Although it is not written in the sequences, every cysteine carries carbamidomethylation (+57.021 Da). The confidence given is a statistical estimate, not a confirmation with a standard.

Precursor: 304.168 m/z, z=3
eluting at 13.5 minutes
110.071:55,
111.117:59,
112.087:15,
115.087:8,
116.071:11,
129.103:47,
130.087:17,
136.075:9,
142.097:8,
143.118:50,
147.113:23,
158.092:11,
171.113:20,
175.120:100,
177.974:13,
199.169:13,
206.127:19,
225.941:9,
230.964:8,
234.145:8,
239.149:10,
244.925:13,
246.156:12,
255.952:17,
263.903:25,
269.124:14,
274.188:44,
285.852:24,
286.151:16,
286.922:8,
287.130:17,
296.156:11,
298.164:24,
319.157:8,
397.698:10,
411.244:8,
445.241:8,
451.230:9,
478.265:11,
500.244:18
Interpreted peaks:
175.120: y1 +R
274.188: y2 +V
411.244: y3 +H
206.127: y3^2
500.244: b4
319.157: b5^2 +H
158.092: y1-NH3
397.698: y6-NH3^2
239.149: b2-NH3
298.164: parent-H2O^3
110.071: immonium H
112.087: immonium R-NH3
Possible sequences:
* VREDHVR 95%
Elemental formula: C37H63N15O12 | Residues the ladder does not order: V1-D4

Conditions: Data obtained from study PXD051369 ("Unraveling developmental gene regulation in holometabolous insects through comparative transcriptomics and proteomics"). The sample is from Bombyx mori. Recorded for this sample: material: whole animal; time: pupa, day 3 post-pupation; stage: pupa. Digestion was done with trypsin. The measurements used Orbitrap Exploris 480 as the mass spectrometer and HCD for fragmentation.